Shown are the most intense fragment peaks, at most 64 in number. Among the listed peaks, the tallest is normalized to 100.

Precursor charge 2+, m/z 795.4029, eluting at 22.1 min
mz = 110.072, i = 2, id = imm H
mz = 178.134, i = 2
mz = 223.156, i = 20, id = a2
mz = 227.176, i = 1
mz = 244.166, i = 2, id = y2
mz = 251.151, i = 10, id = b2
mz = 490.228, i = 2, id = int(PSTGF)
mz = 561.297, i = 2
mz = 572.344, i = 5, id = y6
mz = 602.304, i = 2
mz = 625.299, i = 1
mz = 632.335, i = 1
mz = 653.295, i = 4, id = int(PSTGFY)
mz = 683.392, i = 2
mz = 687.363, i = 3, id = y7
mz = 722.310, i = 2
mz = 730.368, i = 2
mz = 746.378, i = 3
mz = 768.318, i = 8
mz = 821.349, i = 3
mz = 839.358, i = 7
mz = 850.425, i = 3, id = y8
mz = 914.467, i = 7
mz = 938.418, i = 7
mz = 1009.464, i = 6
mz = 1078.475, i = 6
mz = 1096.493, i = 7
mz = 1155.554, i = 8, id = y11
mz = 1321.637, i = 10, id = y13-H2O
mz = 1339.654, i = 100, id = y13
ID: HIPSTGFYDAVASPK
Conf.: 90%
Other possibilities: none found
Mods: none | Calculated monoisotopic mass: 1588.7886 Da | Residues whose order the peaks leave open: H1-I2, P3-S4, T5-F7, A10-S13, P14-K15

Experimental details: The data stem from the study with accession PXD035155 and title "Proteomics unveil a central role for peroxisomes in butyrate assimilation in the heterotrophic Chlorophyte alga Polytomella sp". The sample was taken from Polytomella sp. SAG 198.80. Sample details: strain: SAG 198.80; material: cells; medium: HAP medium with acetate (1 gC/L); time: exponential growth phase. Protein cleavage by trypsin. Spectra were acquired on Q Exactive HF.